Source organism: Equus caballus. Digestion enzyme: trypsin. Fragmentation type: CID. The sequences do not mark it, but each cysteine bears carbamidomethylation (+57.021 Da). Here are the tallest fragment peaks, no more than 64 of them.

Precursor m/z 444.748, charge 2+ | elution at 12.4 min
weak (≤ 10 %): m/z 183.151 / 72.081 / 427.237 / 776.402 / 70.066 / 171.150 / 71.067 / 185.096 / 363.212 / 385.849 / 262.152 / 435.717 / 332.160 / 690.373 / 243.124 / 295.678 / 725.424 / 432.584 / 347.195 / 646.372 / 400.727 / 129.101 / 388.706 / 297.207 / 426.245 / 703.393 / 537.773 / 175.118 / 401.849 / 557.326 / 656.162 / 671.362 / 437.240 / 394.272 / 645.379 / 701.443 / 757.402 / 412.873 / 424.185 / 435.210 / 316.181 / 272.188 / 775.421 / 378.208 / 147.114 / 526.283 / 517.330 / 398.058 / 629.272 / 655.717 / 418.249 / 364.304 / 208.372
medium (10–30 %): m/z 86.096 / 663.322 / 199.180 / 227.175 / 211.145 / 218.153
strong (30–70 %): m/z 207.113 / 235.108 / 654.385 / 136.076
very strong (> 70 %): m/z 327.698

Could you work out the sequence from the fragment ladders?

From precursor m/z 444.748 and charge 2+, the neutral mass comes to 887.481 Da.

y series from the C-terminal end, starting value H2O + H+ (19.018):
y1 147.114: +128.096 = K
y2 218.153: +71.039 = A
y3 347.195: +129.042 = E
y5 557.326: +210.131 = tentatively L/I + P, order unknown
y6 654.385: +97.059 = P
y7 725.424: +71.039 = A
Between the last y ion and the whole peptide (MH+): 163.06 = Y

b series read N-terminus first; origin at a proton (1.007):
b2 235.108: +234.101 = tentatively A + Y, or F + S, or H + P, order unknown
b3 332.160: +97.052 = P

These steps get as far as YAP{210.131}EAK, leaving the gaps open.

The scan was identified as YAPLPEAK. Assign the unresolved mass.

The gap of 210.131 is LP, calculated 210.137.
The whole peptide comes to 887.475 Da, against 887.481 measured.

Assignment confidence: near certain, 98%
Marked peaks: 70.066 (immonium P), 86.096 (immonium L/I), 129.101 (y_1-H2O), 136.076 (immonium Y), 147.114 (y_1), 183.151 (internal PL-CO), 207.113 (a_2), 211.145 (internal PL), 218.153 (y_2), 235.108 (b_2), 327.698 (y_6^2), 332.160 (b_3), 347.195 (y_3), 363.212 (y_7^2), 427.237 (b_4-H2O), 437.240 (internal PLPE), 557.326 (y_5), 654.385 (y_6), 725.424 (y_7)